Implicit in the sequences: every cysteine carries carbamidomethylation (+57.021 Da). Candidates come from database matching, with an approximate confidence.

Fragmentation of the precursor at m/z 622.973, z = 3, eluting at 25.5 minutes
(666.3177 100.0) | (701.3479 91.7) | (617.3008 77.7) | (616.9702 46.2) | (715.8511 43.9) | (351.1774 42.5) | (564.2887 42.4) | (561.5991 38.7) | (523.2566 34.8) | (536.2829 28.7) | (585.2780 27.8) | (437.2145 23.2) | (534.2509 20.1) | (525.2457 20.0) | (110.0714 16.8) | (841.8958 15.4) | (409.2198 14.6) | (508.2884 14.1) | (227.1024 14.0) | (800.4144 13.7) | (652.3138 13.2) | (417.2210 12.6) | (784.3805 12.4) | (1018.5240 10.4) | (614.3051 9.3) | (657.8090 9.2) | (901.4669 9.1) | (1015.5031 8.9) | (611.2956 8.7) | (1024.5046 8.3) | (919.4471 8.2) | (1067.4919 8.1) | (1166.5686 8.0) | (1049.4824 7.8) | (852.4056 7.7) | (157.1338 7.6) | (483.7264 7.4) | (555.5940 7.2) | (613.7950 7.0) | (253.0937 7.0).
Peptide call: LADHVGCVNTVHFNQR
Estimated probability: 99%
Not ruled out: n/a
Molecular formula: C79H123N27O24S; Calculated mass: 1865.8955 Da; Share of listed intensity explained: 92%; Order not shown by the fragments: G6-V8, N14-R16
Assignments:
(666.3177 100.0) = y11++ | (701.3479 91.7) = y5+ | (617.3008 77.7) = p-NH3+++ | (616.9702 46.2) = p-H2O+++ | (715.8511 43.9) = y12++ | (351.1774 42.5) = y5++ | (564.2887 42.4) = y4+ | (561.5991 38.7) = y14+++ | (523.2566 34.8) = y13+++ | (536.2829 28.7) = b5+ | (585.2780 27.8) = y15+++ | (437.2145 23.2) = b4+ | (534.2509 20.1) = b10++ | (525.2457 20.0) = b10-H2O++ | (110.0714 16.8) = Imm-H | (841.8958 15.4) = y14++ | (409.2198 14.6) = a4+ | (508.2884 14.1) = a5+ | (227.1024 14.0) = none | (800.4144 13.7) = y6+ | (652.3138 13.2) = b12++ | (417.2210 12.6) = y3+ | (784.3805 12.4) = y13++ | (1018.5240 10.4) = none | (614.3051 9.3) = none | (657.8090 9.2) = y11-NH3++ | (901.4669 9.1) = y7+ | (1015.5031 8.9) = y8+ | (611.2956 8.7) = none | (1024.5046 8.3) = none | (919.4471 8.2) = none | (1067.4919 8.1) = b10+ | (1166.5686 8.0) = b11+ | (1049.4824 7.8) = b10-H2O+ | (852.4056 7.7) = b8+ | (157.1338 7.6) = a2+ | (483.7264 7.4) = b9++ | (555.5940 7.2) = none | (613.7950 7.0) = none | (253.0937 7.0) = internal-DH.

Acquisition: Conditions of this sample: run type: standard. Fragmentation = HCD. Source: synthetic peptides.